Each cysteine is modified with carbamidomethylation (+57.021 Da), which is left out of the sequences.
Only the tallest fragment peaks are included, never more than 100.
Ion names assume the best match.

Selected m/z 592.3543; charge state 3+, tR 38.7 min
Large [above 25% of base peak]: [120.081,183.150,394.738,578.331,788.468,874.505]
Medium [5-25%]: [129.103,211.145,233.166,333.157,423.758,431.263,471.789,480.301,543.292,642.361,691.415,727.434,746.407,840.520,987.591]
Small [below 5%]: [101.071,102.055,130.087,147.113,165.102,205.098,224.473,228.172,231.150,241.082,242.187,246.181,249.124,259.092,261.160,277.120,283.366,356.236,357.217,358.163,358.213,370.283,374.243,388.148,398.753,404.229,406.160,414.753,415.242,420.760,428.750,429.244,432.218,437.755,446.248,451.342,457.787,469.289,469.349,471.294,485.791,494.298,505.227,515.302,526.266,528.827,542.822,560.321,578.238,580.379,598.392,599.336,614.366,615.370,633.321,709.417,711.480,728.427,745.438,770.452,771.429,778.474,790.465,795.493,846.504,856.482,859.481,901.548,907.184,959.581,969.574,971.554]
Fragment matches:
m/z 147.113: y1
m/z 246.181: y2
m/z 374.243: y3
m/z 431.263: y4
m/z 578.331: y5
m/z 691.415: y6
m/z 788.468: y7
m/z 394.738: y7++
m/z 901.548: y8
m/z 242.187: b2
m/z 370.283: b3
m/z 469.349: b4
m/z 598.392: b5
m/z 727.434: b6
m/z 874.505: b7
m/z 437.755: b7++
m/z 987.591: b8
m/z 494.298: b8++
m/z 542.822: b9++
m/z 129.103: y1-H2O
m/z 130.087: y1-NH3
m/z 228.172: y2-H2O
m/z 357.217: y3-NH3
m/z 451.342: b4-H2O
m/z 580.379: b5-H2O
m/z 709.417: b6-H2O
m/z 428.750: b7-H2O++
m/z 429.244: b7-NH3++
m/z 969.574: b8-H2O
m/z 846.504: a7
m/z 183.150: int(LP-CO)
m/z 205.098: int(FG)
m/z 211.145: int(LP)
m/z 233.166: int(FL-CO)
m/z 241.082: int(EE-H2O)
m/z 249.124: int(EF-CO)
m/z 259.092: int(EE)
m/z 261.160: int(FL)
m/z 277.120: int(EF)
m/z 333.157: int(FGQ)
m/z 358.163: int(VEE)
m/z 358.213: int(FLP)
m/z 388.148: int(EEF-H2O)
m/z 406.160: int(EEF)
m/z 471.294: int(FLPI)
m/z 505.227: int(VEEF)
m/z 543.292: int(PIFGQ)
m/z 642.361: int(PIFGQV)
m/z 101.071: immonium Q
m/z 102.055: immonium E
m/z 120.081: immonium F
Candidate sequences:
1) KLKVEEFLPIFGQVK [confident, 99%]
Modified residues: none; Calculated monoisotopic mass: 1774.0393 Da; Precursor error: +1.0 ppm; Bonds covered: 13 of 14; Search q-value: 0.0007; Protein match: Myosin light chain alkali (G8XWV3); Residues: 62-76; Precursor neutral mass: 1774.041 Da; Residues the ladder does not order: K1-L2

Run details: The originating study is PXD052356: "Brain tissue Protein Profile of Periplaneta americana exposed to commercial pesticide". Species sampled: Periplaneta americana. Sample conditions: material: brain tissue; treatment: commercial pesticide (Laxman Rekha). Enzyme: trypsin. Fragmentation by HCD; spectra measured on Q Exactive.